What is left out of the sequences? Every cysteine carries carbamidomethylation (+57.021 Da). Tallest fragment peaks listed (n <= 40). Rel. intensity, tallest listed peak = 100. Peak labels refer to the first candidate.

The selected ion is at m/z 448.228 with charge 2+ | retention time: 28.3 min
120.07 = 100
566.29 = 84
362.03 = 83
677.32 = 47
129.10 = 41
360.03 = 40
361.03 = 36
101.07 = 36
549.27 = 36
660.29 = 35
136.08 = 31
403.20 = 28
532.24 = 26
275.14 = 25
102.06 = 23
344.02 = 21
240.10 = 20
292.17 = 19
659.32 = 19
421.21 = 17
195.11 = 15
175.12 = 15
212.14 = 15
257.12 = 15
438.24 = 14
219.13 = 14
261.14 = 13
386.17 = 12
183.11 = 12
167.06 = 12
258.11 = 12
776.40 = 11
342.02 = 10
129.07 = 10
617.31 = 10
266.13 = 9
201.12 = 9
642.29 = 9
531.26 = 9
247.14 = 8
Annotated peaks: 101.07: Imm-Q, 102.06: y1-H2O, 120.07: y1, 136.08: Imm-Y, 201.12: y2-H2O, 219.13: y2, 240.10: int(EQ-H2O), 257.12: int(QQ), 258.11: int(EQ), 266.13: b4-H2O^2, 275.14: b4^2, 292.17: b2, 386.17: int(EQQ), 403.20: b3-H2O, 421.21: b3, 531.26: b4-H2O, 532.24: b4-NH3, 549.27: b4, 659.32: b5-H2O, 660.29: b5-NH3, 677.32: b5, 776.40: b6
Candidates:
1. KYEQQVT (98%)
Modified residues: none; Explained intensity: 55%; Bonds covered: 5 of 6; Species: Saccharomyces cerevisiae; Precursor neutral mass: 894.441 Da; Order not fixed by the main ion series: K1-Y2

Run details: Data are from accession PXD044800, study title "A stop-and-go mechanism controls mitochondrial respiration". Sample: Saccharomyces cerevisiae. Sample details: material: mitochondria. The digestion used trypsin. Instrument | Orbitrap Exploris 480.